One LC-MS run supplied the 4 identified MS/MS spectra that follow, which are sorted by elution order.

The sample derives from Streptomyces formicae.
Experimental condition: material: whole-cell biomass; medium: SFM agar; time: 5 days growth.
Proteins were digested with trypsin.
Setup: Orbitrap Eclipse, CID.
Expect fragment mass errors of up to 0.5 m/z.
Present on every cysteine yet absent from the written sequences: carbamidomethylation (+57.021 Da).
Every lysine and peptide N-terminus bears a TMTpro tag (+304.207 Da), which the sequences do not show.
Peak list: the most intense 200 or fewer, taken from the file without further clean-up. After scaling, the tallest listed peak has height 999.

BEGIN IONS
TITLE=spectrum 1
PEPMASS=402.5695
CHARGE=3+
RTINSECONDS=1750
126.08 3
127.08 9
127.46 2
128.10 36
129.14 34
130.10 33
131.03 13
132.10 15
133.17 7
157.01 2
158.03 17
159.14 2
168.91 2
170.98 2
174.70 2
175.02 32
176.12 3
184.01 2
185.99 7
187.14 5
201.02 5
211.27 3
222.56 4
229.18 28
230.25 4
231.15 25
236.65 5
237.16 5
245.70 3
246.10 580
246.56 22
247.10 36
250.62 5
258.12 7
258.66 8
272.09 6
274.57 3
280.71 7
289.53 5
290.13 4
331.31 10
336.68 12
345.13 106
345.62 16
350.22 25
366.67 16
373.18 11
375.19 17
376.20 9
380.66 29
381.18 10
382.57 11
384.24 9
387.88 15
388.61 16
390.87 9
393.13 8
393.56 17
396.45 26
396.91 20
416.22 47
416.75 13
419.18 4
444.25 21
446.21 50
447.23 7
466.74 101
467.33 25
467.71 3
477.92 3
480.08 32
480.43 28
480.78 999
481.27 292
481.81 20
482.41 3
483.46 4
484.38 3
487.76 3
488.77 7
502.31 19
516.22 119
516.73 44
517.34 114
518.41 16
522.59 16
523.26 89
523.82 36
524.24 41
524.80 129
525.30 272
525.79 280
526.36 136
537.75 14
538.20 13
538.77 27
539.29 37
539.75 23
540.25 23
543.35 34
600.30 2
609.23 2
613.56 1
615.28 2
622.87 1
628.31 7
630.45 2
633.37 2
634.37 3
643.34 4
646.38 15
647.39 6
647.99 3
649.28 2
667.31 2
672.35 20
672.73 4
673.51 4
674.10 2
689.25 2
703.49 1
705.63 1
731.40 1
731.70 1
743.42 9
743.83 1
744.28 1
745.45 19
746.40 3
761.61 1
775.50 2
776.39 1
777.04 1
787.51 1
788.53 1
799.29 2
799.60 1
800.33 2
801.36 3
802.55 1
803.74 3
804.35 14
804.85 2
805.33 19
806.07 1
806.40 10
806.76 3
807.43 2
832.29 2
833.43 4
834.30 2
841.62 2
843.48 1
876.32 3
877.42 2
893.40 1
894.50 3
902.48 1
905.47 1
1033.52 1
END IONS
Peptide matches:
#1 RVEAAEAR [99%]
Modified residues: only the fixed ones; Mass error: +1.5 ppm
Matched peaks: y1 at 175.02, y2-NH3 at 229.18, b1^2 at 231.15, y2 at 246.10, b3^2 at 345.13, b4^2 at 380.66, b5^2 at 416.22, y4 at 446.21, y4+i at 447.23, b6^2 at 480.78, b7^2 at 516.22, b2-NH3 at 543.35, b3-NH3 at 672.35

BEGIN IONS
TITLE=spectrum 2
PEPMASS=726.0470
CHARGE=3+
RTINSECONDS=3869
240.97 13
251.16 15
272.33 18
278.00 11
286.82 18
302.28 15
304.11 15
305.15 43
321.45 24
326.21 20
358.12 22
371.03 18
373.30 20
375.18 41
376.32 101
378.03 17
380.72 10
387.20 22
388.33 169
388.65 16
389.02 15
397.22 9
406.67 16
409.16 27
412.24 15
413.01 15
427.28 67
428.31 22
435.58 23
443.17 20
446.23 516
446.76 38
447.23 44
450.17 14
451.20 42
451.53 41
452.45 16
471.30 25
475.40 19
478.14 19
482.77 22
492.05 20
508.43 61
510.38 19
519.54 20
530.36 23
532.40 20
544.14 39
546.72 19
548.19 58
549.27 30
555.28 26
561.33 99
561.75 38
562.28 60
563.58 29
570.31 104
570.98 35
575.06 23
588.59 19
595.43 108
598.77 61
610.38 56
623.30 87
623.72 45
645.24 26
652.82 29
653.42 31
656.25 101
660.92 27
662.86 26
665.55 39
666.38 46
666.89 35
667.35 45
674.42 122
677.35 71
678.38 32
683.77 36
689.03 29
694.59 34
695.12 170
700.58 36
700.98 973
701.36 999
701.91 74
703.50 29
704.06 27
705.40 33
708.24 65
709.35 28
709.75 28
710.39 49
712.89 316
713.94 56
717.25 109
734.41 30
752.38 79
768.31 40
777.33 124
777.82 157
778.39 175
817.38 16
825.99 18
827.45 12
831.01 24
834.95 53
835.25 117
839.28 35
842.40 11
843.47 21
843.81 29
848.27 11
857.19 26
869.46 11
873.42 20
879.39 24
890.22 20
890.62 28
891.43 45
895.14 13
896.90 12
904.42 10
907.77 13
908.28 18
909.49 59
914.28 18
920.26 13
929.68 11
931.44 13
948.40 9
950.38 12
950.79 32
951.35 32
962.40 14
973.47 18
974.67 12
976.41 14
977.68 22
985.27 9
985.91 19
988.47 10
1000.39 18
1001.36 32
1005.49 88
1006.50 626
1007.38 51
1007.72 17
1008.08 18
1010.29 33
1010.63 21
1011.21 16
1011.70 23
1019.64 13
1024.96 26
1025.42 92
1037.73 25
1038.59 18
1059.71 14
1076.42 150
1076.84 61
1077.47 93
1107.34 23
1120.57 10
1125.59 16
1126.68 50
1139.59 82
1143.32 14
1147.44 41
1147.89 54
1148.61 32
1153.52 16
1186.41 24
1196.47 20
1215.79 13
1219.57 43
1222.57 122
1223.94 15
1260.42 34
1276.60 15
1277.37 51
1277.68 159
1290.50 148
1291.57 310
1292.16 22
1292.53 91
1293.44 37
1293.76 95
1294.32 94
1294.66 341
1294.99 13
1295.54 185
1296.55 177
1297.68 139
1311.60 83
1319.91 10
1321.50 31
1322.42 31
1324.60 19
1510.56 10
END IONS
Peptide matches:
#1 QAYLETEGDLEDKG [90%]
Modified residues: only the fixed ones; Mass error: -0.0 ppm
Matched peaks: y2 at 508.43, b7-H2O^2 at 561.33, b7^2 at 570.31, y3 at 623.30, b9^2 at 656.25, b10^2 at 712.89, y4 at 752.38, b11^2 at 777.82, b12^2 at 835.25, b5 at 909.49, b6 at 1010.63, b7 at 1139.59, b9 at 1311.60

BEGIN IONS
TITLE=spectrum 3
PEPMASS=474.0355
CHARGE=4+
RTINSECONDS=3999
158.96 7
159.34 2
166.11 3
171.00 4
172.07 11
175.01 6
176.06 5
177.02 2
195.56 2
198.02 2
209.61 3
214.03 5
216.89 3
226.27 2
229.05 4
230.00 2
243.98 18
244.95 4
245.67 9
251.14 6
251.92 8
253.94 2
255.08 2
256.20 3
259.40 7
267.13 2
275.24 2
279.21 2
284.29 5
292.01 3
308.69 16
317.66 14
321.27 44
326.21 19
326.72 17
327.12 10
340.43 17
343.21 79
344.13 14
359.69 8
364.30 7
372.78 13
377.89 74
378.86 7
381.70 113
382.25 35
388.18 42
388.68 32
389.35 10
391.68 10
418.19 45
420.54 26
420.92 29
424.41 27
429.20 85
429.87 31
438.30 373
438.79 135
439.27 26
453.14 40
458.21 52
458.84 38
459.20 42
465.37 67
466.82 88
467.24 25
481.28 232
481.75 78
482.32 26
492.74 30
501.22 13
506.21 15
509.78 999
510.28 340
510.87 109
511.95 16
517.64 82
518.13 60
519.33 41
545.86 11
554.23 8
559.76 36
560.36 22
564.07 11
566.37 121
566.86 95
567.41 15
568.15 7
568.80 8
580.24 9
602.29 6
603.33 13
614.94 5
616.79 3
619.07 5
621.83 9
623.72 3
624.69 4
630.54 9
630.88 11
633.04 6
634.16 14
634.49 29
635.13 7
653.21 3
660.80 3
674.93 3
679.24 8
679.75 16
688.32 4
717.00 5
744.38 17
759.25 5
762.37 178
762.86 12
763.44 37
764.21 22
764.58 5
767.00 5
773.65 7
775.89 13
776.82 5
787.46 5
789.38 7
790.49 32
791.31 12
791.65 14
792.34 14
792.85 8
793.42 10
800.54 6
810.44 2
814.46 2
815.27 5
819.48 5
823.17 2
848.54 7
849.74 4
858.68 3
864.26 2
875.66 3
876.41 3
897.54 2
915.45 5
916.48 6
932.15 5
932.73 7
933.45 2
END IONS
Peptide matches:
#1 ITDQLGWKPAR [99%]
Modified residues: only the fixed ones; Mass error: -0.0 ppm
Matched peaks: y3 at 343.21, b4^2 at 381.70, y4^2 at 388.18, b1 at 418.19, b5-H2O^2 at 429.20, b5^2 at 438.30, b6^2 at 466.82, y5^2 at 481.28, y6^2 at 509.78, b7^2 at 559.76, y7^2 at 566.37, b3 at 634.49, b4 at 762.37

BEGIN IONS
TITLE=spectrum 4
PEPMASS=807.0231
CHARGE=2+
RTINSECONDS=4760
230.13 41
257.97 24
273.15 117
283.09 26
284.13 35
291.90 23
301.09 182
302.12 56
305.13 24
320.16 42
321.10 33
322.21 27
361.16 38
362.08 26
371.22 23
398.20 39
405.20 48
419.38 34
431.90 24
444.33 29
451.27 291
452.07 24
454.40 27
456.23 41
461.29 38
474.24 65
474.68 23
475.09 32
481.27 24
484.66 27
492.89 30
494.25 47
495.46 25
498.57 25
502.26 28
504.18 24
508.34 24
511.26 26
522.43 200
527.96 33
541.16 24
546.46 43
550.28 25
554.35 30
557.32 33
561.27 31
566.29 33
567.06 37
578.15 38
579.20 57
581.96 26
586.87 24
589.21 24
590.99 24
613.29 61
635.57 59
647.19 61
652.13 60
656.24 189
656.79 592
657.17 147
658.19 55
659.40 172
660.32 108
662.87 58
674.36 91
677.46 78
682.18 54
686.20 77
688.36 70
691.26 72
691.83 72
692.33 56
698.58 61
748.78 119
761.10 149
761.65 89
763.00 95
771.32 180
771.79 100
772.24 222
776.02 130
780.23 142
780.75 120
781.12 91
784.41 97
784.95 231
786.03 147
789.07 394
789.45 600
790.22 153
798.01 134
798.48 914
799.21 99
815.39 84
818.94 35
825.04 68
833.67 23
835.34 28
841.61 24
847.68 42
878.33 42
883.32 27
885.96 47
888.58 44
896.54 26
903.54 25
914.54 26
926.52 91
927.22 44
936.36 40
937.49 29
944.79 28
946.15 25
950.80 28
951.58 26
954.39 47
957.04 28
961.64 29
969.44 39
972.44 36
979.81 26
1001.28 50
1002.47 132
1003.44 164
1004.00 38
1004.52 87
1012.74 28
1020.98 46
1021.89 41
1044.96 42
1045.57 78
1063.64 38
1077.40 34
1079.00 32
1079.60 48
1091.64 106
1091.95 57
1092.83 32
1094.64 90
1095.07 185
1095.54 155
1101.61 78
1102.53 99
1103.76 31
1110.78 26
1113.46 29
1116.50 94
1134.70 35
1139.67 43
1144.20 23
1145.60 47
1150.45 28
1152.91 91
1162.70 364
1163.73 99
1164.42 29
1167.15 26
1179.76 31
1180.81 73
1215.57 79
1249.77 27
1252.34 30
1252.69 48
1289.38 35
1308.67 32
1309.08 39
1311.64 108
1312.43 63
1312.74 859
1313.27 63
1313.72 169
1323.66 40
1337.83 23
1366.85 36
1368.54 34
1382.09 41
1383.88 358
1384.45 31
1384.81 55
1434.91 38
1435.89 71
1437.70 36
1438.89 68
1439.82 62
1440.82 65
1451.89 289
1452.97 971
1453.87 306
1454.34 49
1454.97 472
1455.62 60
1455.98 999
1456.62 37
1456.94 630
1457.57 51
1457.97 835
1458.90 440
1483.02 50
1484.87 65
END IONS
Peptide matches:
#1 RLLQYLAK [90%]
Modified residues: only the fixed ones; Mass error: -0.3 ppm
Matched peaks: y1 at 451.27, b1 at 461.29, y2 at 522.43, b2-NH3 at 557.32, y3 at 635.57, a3 at 659.40, p-H2O^2 at 798.01, y4 at 798.48, b4 at 815.39, y5 at 926.52, b6 at 1091.64, y7 at 1152.91, b7 at 1162.70, b7+i at 1163.73